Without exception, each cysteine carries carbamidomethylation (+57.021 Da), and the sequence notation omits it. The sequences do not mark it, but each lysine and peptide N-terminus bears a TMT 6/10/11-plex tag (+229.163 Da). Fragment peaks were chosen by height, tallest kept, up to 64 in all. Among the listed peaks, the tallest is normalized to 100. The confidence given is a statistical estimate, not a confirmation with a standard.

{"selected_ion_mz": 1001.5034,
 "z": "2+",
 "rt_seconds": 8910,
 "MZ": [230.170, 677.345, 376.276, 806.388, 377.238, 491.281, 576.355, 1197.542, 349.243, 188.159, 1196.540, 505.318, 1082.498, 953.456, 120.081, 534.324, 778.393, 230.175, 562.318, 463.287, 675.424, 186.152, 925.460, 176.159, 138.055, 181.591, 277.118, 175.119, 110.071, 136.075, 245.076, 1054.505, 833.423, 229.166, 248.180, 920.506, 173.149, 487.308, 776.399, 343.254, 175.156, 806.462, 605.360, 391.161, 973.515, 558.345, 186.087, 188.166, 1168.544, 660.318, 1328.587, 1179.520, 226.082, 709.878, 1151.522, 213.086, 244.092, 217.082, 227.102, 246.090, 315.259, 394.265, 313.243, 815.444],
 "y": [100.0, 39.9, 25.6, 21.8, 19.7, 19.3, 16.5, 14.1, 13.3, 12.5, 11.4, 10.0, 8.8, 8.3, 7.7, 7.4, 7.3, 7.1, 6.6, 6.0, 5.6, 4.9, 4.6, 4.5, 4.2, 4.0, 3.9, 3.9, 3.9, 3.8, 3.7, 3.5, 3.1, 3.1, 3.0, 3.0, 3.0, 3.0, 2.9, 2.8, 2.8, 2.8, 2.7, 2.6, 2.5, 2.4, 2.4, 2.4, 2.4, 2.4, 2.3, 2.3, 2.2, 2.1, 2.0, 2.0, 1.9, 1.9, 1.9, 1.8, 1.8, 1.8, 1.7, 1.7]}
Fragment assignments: 376.276 (y1 +K) | 505.318 (y2 +E) | 576.355 (y3 +A) | 675.424 (y4 +V) | 806.462 (y5 +M) | 920.506 (y6 +N) | 377.238 (b1 +F) | 491.281 (b2 +N) | 562.318 (b3 +A) | 677.345 (b4 +D) | 806.388 (b5 +E) | 953.456 (b6 +F) | 1082.498 (b7 +E) | 1196.540 (b8 +N) | 487.308 (y2-18) | 558.345 (y3-18) | 660.318 (b4-17) | 1179.520 (b8-17) | 349.243 (a1) | 463.287 (a2) | 534.324 (a3) | 778.393 (a5) | 925.460 (a6) | 1054.505 (a7) | 1168.544 (a8) | 186.087 (int(NA)) | 217.082 (int(DE-28)) | 226.082 (int(EN-18)) | 244.092 (int(EN)) | 245.076 (int(DE)) | 246.090 (int(NM)) | 277.118 (int(EF)) | 391.161 (int(FEN)) | 120.081 (immonium F) | 230.170 (intact tag) | 1197.542 (b8 13C)
Candidates: {"FNADEFENMVAEK": 0.99}
Modified residues: only the fixed ones
Molecular formula: C83[13C]8H138N18[15N]2O28S
Monoisotopic mass: 2000.9919 Da
Matched intensity: 81%
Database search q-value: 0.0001
Measured neutral mass: 2000.992 Da

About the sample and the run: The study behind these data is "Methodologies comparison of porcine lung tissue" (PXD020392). Sample species: Sus scrofa domesticus. Recorded for this sample: material: lung tissue; tmt mix: control and hydrogen sulfide inhalation lung samples; fraction: fraction 4. The protease used was trypsin. The peptide ions were fragmented by HCD; the mass spectrometer was Orbitrap Fusion Lumos.